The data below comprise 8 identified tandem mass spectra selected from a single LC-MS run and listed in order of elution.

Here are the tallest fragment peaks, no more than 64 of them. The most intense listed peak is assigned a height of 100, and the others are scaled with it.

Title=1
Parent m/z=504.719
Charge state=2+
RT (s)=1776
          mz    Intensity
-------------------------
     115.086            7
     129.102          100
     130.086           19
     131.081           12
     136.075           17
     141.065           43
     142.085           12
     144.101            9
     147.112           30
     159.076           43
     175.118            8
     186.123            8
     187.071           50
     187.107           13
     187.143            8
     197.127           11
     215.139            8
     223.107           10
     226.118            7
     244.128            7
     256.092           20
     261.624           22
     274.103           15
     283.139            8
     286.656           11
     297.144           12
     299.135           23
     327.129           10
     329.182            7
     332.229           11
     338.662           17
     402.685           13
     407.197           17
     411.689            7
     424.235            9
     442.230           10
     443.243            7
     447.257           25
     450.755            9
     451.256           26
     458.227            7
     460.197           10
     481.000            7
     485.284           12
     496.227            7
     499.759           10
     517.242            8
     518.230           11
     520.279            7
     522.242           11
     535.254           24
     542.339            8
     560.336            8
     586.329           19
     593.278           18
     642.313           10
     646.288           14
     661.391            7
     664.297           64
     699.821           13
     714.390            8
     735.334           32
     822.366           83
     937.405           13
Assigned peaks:
129.102 → y1-H2O+
822.366 → y7+
664.297 → y5+
187.071 → b2+
159.076 → a2+
735.334 → y6+
147.112 → y1+
535.254 → y4+
256.092 → b3-H2O+
130.086 → y1-NH3+
407.197 → y3+
274.103 → b3+
646.288 → y5-H2O+
402.685 → y7-H2O++
518.230 → y4-NH3+
460.197 → y8-H2O++
327.129 → b4-H2O+
517.242 → y4-H2O+
411.689 → y7++
Interpretation: ADSAEQC[+58.0055]VK, fairly high, 90%

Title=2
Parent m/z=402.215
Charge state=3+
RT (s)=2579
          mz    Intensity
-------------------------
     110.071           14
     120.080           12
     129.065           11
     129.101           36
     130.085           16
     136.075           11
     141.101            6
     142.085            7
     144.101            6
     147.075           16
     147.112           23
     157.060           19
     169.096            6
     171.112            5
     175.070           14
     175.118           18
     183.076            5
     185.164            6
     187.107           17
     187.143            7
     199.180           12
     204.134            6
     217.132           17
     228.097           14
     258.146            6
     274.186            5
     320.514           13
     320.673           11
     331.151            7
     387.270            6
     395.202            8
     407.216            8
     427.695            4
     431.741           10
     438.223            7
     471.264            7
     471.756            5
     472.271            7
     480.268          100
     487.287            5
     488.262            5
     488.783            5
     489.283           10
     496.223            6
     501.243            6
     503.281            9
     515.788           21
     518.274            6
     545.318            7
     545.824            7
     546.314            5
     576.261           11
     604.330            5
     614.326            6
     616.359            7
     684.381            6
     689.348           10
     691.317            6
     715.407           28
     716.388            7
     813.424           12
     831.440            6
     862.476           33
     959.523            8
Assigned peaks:
480.268 → y8++
129.101 → y1-H2O+
862.476 → y7+
715.407 → y6+
147.112 → y1+
515.788 → y9++
157.060 → b2-H2O+
130.085 → y1-NH3+
147.075 → a2+
228.097 → b3-H2O+
175.070 → b2+
320.514 → y8+++
120.080 → imm. F
431.741 → y7++
959.523 → y8+
472.271 → y4+
471.264 → y8-H2O++
258.146 → y2-H2O+
684.381 → int. PFSRPV
141.101 → int. AP-CO
169.096 → int. AP
471.756 → y8-NH3++
488.262 → int. PFSR
Interpretation: SSAPFSRPVEK, high, 99%

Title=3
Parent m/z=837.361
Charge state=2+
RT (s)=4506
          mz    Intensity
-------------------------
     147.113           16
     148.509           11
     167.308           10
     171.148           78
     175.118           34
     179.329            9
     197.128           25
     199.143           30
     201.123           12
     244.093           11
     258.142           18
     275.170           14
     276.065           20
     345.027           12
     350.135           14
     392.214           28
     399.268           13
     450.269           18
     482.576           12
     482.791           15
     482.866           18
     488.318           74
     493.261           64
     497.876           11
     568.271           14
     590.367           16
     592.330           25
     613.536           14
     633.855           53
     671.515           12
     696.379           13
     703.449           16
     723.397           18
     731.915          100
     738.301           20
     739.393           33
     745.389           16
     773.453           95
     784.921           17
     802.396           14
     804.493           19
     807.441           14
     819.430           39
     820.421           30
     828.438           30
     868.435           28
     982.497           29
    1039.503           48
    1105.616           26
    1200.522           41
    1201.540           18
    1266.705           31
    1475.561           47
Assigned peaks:
171.148 → a2+
493.261 → y5+
1039.503 → y10+
1475.561 → y13+
1200.522 → y11+
739.393 → y7+
199.143 → b2+
982.497 → y9+
868.435 → y8+
392.214 → y4+
592.330 → y6+
738.301 → y13++
258.142 → int. VTG
147.113 → y1+
Interpretation: VVC[+58.0055]NC[+58.0055]GNEFVTGSTK, fairly high, 90%

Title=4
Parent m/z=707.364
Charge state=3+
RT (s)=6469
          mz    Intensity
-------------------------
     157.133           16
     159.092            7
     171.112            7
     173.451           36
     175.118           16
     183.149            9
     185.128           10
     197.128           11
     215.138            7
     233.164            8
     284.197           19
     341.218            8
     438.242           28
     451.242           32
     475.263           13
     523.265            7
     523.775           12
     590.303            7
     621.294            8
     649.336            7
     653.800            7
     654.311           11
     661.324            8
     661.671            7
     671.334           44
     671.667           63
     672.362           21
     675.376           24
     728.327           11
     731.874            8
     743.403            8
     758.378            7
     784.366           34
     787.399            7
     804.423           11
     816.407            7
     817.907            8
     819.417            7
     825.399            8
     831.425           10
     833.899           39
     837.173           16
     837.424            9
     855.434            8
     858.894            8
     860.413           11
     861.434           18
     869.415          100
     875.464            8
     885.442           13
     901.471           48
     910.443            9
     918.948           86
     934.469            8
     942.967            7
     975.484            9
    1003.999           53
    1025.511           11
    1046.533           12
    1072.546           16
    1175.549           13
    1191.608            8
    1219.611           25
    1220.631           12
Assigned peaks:
869.415 → y15++
918.948 → y16++
1003.999 → y18++
901.471 → y8+
833.899 → y14++
784.366 → y13++
451.242 → y8++
1219.611 → b11+
675.376 → y6+
284.197 → b3+
175.118 → y1+
1072.546 → b10+
475.263 → y4+
804.423 → y7+
860.413 → y15-H2O++
910.443 → y16-NH3++
975.484 → y17++
341.218 → int. GIVA
787.399 → y7-NH3+
653.800 → y11-H2O++
171.112 → b2+
Interpretation: IGIVAVSRDC[+58.0055]FPESLSVNR, fairly high, 90%

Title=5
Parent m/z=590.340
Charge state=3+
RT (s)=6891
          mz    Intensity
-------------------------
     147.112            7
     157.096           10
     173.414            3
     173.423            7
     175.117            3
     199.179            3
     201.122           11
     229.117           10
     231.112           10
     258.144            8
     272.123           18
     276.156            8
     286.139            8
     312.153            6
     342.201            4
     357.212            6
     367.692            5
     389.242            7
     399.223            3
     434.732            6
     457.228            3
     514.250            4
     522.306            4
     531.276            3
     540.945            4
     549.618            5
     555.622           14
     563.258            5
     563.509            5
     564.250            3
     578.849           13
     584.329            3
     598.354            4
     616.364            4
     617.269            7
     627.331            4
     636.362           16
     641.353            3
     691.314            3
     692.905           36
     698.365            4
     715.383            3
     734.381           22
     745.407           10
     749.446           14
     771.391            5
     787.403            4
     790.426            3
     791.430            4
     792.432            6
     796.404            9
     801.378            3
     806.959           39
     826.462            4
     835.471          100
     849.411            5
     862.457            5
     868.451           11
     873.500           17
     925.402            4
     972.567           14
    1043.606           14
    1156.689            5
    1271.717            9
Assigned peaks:
835.471 → y15++
806.959 → y14++
692.905 → y12++
272.123 → b3+
873.500 → y7+
636.362 → y11++
749.446 → y13++
972.567 → y8+
1043.606 → y9+
578.849 → y10++
201.122 → int. DI-CO
229.117 → int. DI
745.407 → y6+
157.096 → b2+
1271.717 → y11+
258.144 → y2-H2O+
276.156 → y2+
286.139 → int. GDI
389.242 → y3+
147.112 → y1+
357.212 → int. VKE
1156.689 → y10+
522.306 → y9++
342.201 → int. DIL
826.462 → y15-H2O++
616.364 → y5+
598.354 → y5-H2O+
399.223 → int. GDIL
457.228 → int. DILD
584.329 → prec-H2O+++
Interpretation: VGDILDLAVKENIIEK, high, 99%

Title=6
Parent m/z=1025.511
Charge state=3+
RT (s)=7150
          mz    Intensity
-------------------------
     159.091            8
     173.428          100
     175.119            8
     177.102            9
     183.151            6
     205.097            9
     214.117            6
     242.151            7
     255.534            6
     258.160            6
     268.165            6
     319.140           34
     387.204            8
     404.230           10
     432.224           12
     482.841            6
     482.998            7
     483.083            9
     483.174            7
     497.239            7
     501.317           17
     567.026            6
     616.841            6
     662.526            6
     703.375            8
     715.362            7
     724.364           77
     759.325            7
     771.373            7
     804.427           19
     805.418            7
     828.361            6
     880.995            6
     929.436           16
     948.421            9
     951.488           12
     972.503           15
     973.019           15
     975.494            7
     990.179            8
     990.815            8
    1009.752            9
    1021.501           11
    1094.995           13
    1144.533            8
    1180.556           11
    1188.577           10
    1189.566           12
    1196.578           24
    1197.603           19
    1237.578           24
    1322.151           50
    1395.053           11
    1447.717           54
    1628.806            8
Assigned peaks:
724.364 → y13++
1447.717 → y13+
1322.151 → y26++
319.140 → b3+
1237.578 → y11+
804.427 → y7+
501.317 → y4+
951.488 → y8+
432.224 → b4+
1180.556 → y10+
404.230 → a4+
1188.577 → y23++
177.102 → a2+
205.097 → b2+
703.375 → y6+
175.119 → y1+
715.362 → y13-H2O++
497.239 → int. PLGND
268.165 → int. PAV
Interpretation: GFNLPAVSAGGKNEDGIPLGNDFTSDVQVR, fairly high, 90%

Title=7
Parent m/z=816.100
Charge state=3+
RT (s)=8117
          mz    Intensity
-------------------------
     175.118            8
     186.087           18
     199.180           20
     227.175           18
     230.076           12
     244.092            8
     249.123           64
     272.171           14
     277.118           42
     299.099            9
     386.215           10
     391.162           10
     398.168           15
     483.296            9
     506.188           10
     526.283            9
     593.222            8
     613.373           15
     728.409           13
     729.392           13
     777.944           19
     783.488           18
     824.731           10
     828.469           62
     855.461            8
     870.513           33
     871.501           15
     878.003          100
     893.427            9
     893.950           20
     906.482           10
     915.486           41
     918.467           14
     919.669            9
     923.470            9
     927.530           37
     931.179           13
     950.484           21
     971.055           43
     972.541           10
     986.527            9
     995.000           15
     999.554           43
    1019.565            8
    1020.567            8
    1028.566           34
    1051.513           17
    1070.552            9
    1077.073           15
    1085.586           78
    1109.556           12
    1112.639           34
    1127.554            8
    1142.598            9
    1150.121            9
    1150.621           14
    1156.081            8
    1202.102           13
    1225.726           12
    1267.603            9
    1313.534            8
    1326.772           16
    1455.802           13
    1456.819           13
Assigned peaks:
878.003 → y16++
1085.586 → y20++
249.123 → a2+
828.469 → y15++
999.554 → y9+
971.055 → y18++
277.118 → b2+
927.530 → y17++
1112.639 → y10+
1028.566 → y19++
870.513 → y8+
199.180 → int. LL-CO
777.944 → y14++
783.488 → y7+
227.175 → int. LL
1326.772 → y12+
1077.073 → y20-NH3++
613.373 → y5+
1150.621 → y21++ isotope
272.171 → y2+
728.409 → y13++
1455.802 → y13+
1225.726 → y11+
230.076 → int. ND
391.162 → b3+
386.215 → y3+
506.188 → b4+
1150.121 → y21++
175.118 → y1+
593.222 → b5+
1019.565 → y19-H2O++
244.092 → int. EN
Interpretation: FENDSVVTVETLLESGIVKNPR, high, 99%

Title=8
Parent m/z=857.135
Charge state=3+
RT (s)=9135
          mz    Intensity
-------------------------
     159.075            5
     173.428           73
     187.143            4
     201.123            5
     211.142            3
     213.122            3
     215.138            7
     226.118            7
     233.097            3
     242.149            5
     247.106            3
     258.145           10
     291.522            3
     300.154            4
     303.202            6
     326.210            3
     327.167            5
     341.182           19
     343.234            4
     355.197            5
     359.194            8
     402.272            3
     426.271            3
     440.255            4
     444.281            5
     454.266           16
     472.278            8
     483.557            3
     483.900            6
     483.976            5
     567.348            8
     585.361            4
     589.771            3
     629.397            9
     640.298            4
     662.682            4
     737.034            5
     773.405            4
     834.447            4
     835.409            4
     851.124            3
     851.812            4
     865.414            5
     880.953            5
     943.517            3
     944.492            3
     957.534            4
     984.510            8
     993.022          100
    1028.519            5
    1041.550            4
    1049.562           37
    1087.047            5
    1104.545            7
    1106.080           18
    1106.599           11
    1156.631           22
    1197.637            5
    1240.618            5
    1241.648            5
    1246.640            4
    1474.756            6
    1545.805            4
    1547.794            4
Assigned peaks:
993.022 → y18++
1049.562 → y19++
1156.631 → y21++
341.182 → b4-H2O+
454.266 → b5-H2O+
258.145 → b3+
629.397 → y6+
984.510 → y18-NH3++
567.348 → b6-H2O+
359.194 → b4+
472.278 → b5+
226.118 → int. PQ
215.138 → int. TI
303.202 → y3+
1474.756 → y13+
1197.637 → y22-NH3++
327.167 → int. PQT
444.281 → a5+
201.123 → int. VT
159.075 → b2+
187.143 → int. TI-CO
585.361 → b6+
957.534 → y9+
1246.640 → y11+
1545.805 → y14+
300.154 → int. IAD
773.405 → y14++
944.492 → y17++
851.124 → prec-H2O+++
402.272 → y4+
Interpretation: TGVTILPQTIADLC[+58.0055]KNVDNIVGVK, fairly high, 90%

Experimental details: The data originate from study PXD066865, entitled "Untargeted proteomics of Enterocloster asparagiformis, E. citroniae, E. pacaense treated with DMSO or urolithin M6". Sample details: material: cell lysate; treatment: vehicle (DMSO); time: 4 h. Cleavage enzyme: trypsin. Instrument of acquisition: Orbitrap Fusion.